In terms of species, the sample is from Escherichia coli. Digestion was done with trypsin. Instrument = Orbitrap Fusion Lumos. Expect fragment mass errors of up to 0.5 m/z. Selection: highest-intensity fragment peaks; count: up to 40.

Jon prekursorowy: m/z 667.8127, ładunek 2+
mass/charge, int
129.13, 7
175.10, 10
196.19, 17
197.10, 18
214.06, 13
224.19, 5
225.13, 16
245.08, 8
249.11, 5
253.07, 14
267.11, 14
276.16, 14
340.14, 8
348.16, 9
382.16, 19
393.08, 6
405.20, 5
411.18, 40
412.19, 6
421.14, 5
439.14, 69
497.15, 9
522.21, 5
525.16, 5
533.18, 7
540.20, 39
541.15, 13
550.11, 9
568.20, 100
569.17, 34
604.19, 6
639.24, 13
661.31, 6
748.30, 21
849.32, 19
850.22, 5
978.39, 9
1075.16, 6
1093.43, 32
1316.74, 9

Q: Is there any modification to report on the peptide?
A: Nope.

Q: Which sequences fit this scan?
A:
1. QLDETSQQETR - 99%

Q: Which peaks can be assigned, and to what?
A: {"y9+": 1093.43, "y6+": 748.30, "y7+": 849.32, "b2-NH3+": 225.13, "y2+": 276.16, "a2+": 214.06, "y1+": 175.10, "y8+": 978.39, "b3-NH3+": 340.14, "y4+": 533.18, "y5+": 661.31, "y10++": 604.19, "b2-H2O+": 224.19, "y7+ iso1": 850.22, "y3+": 405.20}

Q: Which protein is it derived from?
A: Alpha-ketoglutarate permease (kgtP, P0AEX3), residues 217 to 227.

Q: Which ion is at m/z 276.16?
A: The ion observed at m/z 276.16 is y2+. It represents the last 2 residues (TR), charge 1+.